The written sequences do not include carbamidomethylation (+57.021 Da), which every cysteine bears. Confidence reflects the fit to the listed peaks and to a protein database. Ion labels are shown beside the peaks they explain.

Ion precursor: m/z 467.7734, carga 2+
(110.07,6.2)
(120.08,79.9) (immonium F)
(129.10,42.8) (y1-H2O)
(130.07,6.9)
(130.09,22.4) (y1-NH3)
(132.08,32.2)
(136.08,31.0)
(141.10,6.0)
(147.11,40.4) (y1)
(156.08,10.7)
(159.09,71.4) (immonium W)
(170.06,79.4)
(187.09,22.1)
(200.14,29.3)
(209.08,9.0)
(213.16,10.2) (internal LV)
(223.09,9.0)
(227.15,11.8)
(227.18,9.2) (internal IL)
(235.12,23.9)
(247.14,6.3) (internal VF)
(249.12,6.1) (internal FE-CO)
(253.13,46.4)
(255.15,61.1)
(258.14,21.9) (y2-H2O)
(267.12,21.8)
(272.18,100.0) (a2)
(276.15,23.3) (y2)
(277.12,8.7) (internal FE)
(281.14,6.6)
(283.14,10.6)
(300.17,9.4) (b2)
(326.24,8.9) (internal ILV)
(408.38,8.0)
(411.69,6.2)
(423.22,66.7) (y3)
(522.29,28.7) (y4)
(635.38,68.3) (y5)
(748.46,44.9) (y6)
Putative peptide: WILVFEK 99%
Modified residues: none
Chemical formula: C48H71N9O10
Theoretical neutral mass: 933.5324 Da
Mass error: -0.2 ppm
Share of listed intensity explained: 60%
Bonds covered: 6 of 6
Precursor neutral mass: 933.532 Da
Residues whose order the peaks leave open: none

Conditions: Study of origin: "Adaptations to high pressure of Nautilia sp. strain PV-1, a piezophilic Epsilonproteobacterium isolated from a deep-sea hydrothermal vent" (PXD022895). The biological source of the sample is Nautilia sp. PV-1. The sample: strain: PV-1; material: cells; genome: NZ_CP026530. Protein digestion was performed with trypsin. The peptides were measured on Q Exactive HF.